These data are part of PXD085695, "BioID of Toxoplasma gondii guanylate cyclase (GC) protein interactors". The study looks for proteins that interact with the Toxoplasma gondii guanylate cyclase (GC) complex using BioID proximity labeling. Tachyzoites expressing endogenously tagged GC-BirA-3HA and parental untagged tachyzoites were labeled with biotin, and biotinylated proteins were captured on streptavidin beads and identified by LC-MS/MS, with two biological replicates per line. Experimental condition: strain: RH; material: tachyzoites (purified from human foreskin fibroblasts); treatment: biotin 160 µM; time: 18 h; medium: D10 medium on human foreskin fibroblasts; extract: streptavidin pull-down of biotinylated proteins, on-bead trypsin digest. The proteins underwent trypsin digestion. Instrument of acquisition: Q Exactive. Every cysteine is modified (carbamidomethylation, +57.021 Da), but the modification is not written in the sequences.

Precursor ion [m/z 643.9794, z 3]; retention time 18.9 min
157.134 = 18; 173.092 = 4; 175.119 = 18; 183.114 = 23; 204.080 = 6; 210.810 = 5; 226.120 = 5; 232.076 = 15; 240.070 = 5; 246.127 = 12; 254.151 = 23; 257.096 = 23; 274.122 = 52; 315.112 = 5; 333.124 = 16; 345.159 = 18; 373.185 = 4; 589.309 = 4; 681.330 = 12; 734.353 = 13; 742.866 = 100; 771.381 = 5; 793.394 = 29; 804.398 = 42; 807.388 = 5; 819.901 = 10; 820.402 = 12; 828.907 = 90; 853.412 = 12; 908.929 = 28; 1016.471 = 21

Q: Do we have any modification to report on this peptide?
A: No, there is none to report.

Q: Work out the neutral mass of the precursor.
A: The value is 1928.916 Da, the product of (m/z − 1.00728) and 3.

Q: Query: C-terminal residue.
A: Arginine, symbol R.

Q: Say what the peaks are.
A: 175.12: y1 +R, 589.31: y5, 804.40: y7 +TN, 1016.47: y9 +PD, 742.87: y13++, 793.39: y14++ +T, 828.91: y15++ +A, 908.93: y16++ +C, 274.12: b2 +LC, 345.16: b3 +A, 373.19: y3-NH3, 734.35: y13-NH3++, 819.90: y15-H2O++, 820.40: y15-NH3++, 246.13: a2, 173.09: int AT, 204.08: int CA-CO, 226.12: int PQ, 232.08: int CA, 315.11: int CAT-H2O, 333.12: int CAT, 681.33: int PQSRPD

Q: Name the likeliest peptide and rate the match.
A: LCATPQSRPDTNAQSQR
Confidence: secure
Also possible: -

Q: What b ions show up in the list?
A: b2 and b3.